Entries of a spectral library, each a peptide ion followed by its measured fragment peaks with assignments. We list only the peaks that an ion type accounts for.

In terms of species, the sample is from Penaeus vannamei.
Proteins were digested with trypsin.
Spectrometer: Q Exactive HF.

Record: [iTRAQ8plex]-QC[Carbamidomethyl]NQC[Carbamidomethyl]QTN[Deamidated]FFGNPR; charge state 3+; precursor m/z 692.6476
101.071 17 Q immonium
133.043 30 C(cam) immonium
175.119 30 y1
255.145 21 y2-NH3
272.171 28 y2
433.268 100 b1
443.236 27 y4
590.301 32 y5
707.341 26 b3
737.373 51 y6
835.394 26 b4
852.401 40 y7
953.445 30 y8
Reliability: 99%

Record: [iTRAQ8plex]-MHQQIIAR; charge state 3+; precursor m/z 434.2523
101.071 13 Q immonium
110.072 100 H immonium
175.119 41 y1
229.130 8 y2-NH3
246.156 9 y2
287.161 6 b2^2
351.188 13 b3^2
359.240 12 y3
408.256 7 a1
415.217 11 b4^2
428.576 6 precursor-NH3^3
436.252 45 b1
472.326 16 y4
545.316 7 a2
573.307 11 b2
583.357 6 y5-NH3
600.382 18 y5
711.416 10 y6-NH3
728.442 12 y6
Reliability: 99%

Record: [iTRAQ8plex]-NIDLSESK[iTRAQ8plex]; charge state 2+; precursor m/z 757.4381
419.252 100 b1
451.313 77 y1
504.346 18 a2
532.338 23 b2
538.353 22 y2
647.364 87 b3
667.392 9 y3
748.930 18 precursor-NH3^2
754.436 18 y4
760.456 16 b4
867.520 15 y5
976.540 13 b6
982.546 16 y6
Reliability: 99%

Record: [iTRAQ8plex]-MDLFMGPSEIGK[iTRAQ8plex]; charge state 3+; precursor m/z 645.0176
102.055 24 E immonium
104.053 28 M immonium
305.209 37 cleaved tag
436.251 21 b1
451.315 100 y1
508.338 92 y2
551.275 46 b2
621.423 30 y3
664.365 47 b3
811.431 57 b4
942.474 30 b5
999.487 29 b6
Reliability: 99%

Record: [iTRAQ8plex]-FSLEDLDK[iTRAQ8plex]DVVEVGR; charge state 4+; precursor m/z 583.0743
102.055 45 E immonium
175.119 40 y1
452.272 52 b1
460.249 49 y4
521.296 66 b2-H2O
539.306 86 b2
559.319 100 y5
603.357 43 y8^2
652.390 43 b3
658.388 36 y6
660.870 54 y9^2
661.372 61 y9^2+i
773.419 41 y7
774.928 47 y11^2
836.454 36 b9^2
839.447 25 y12^2
896.460 59 b5
Reliability: 99%

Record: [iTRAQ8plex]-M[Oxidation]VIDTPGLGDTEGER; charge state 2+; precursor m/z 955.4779
158.093 12 y1-NH3
175.118 100 y1
305.210 25 cleaved tag
344.158 13 y3-NH3
361.180 48 y3
452.246 63 b1
487.315 49 b2-CH4SO
523.325 11 a2
551.309 28 b2
591.272 94 y5
600.400 15 b3-CH4SO
664.400 11 b3
715.428 55 b4-CH4SO
763.319 15 y7
779.421 25 b4
923.479 89 precursor-CH4SO^2
933.422 21 y9
1013.459 10 y10-NH3
1030.481 62 y10
1113.527 14 y11-H2O
1114.513 13 y11-NH3
1131.524 95 y11
1246.558 29 y12
1359.637 15 y13
1360.642 16 y13+i
1458.694 27 y14
Reliability: 99%